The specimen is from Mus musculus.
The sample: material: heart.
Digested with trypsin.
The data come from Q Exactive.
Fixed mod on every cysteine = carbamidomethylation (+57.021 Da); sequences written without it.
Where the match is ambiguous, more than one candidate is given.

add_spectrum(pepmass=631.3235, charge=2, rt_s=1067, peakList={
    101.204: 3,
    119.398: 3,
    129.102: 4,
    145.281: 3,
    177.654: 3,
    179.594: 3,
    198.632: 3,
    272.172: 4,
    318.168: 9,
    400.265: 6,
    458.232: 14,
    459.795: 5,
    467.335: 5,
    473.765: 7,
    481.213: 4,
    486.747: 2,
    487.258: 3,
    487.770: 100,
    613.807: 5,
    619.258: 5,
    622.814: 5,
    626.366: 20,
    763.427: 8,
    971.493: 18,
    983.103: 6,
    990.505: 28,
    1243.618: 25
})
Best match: QQNQHPEKPR
Est. probability: 90%
Molecular formula: C52H84N20O17
Monoisotopic mass: 1260.6323 Da
Error: +0.1 ppm
Matched intensity: 17%
Source protein: Pericentriolar material 1 protein (Pcm1, Q9R0L6)
Protein positions: 1082-1091
Precursor neutral mass: 1260.632 Da
Stretches of unproven order: Q1-Q4, P6-E7, P9-R10
Fragment assignments: 272.172 [y2] | 400.265 [y3] | 481.213 [b4-H2O] | 619.258 [b5-NH3] | 622.814 [parent-NH3 2+] | 626.366 [y5] | 763.427 [y6]